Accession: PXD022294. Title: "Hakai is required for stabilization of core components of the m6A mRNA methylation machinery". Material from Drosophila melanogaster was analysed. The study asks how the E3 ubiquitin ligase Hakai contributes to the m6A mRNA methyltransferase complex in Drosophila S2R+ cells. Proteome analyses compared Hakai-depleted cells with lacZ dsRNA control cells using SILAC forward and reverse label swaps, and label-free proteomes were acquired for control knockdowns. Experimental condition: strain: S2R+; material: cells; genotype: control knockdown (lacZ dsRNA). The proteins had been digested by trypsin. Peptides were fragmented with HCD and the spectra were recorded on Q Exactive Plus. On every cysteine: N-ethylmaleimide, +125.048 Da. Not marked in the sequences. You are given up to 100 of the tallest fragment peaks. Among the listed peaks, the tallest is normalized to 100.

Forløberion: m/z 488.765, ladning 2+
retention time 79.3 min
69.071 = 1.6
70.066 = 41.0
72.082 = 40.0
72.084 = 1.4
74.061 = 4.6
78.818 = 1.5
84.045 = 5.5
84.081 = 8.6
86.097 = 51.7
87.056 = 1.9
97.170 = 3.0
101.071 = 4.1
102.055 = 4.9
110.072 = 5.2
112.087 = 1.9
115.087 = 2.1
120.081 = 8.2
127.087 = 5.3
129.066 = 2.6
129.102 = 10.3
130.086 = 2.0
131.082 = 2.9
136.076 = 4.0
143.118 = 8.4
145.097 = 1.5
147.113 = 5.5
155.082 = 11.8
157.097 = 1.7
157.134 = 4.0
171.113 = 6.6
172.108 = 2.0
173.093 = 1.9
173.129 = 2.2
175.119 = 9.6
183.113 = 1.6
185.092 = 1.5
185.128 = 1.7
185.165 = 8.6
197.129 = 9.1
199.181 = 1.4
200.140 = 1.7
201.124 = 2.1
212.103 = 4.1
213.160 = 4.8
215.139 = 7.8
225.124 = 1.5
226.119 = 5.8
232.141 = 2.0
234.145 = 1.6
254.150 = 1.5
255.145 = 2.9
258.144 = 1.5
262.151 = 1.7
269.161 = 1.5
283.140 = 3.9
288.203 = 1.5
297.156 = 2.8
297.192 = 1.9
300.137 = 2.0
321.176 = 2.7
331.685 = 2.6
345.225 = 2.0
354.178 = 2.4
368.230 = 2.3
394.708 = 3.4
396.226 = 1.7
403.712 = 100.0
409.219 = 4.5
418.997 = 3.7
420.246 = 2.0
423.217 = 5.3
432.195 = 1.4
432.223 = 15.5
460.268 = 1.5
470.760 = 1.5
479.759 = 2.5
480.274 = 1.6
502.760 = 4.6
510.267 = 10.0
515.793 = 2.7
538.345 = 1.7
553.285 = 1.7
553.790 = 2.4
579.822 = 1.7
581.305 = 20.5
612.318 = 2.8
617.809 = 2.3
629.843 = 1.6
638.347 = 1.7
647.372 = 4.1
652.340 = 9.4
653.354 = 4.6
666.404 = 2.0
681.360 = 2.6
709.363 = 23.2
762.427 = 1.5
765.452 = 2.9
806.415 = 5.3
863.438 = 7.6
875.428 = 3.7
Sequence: LGPGAATFSR - firm, 99%
Calculated monoisotopic mass: 975.5138 Da; Bonds covered: 9 of 9; Neutral mass: 975.515 Da
Peak labels: 175.119 = y1 +R, 262.151 = y2 +S, 409.219 = y3 +F, 510.267 = y4 +T, 581.305 = y5 +A, 652.340 = y6 +A, 709.363 = y7 +G, 806.415 = y8 +P, 403.712 = y8²⁺, 863.438 = y9 +G, 432.223 = y9²⁺, 171.113 = b2 +LG, 396.226 = b5 +PGA, 394.708 = y8-H2O²⁺, 423.217 = y9-H2O²⁺, 143.118 = a2, 368.230 = a5, 479.759 = precursor-H2O²⁺, 101.071 = internal GA-CO, 127.087 = internal GP-CO, 129.066 = internal GA, 145.097 = internal AT-CO, 155.082 = internal GP, 173.093 = internal AT, 212.103 = internal GPG, 226.119 = internal PGA, 283.140 = internal GPGA, 297.156 = internal PGAA, 70.066 = imm. P, 74.061 = imm. T, 86.097 = imm. L/I, 112.087 = imm. R-NH3, 120.081 = imm. F